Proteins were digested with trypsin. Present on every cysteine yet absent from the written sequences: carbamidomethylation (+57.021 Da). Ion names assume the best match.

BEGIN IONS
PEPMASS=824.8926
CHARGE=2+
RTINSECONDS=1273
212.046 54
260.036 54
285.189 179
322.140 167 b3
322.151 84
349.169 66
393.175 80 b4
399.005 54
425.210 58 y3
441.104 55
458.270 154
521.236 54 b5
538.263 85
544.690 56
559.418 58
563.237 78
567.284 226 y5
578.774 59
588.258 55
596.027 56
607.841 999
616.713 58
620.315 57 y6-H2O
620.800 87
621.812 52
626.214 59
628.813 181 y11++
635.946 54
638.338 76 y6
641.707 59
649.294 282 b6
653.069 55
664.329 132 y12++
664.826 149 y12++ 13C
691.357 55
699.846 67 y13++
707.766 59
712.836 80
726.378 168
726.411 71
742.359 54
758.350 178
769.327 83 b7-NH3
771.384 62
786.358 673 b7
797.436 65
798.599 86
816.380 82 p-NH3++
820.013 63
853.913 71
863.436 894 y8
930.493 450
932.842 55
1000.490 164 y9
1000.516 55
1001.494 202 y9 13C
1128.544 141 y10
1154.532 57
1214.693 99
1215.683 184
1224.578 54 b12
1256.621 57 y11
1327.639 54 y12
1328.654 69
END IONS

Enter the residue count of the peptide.
15 residues long.

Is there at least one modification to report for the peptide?
No, there is none to report.

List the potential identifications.
- SYAAQQHPQAAASYR (prob. 0.99)

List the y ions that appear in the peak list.
y3, y5, y6, y8, y9, y10, y11, y12 and y13.

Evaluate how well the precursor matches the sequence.
The computed m/z is 824.8950; the error is therefore -2.9 ppm.

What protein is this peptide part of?
RNA-binding protein 14 (RBM14, Q96PK6), residues 527 to 541.

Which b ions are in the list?
b3, b4, b5, b6, b7 and b12.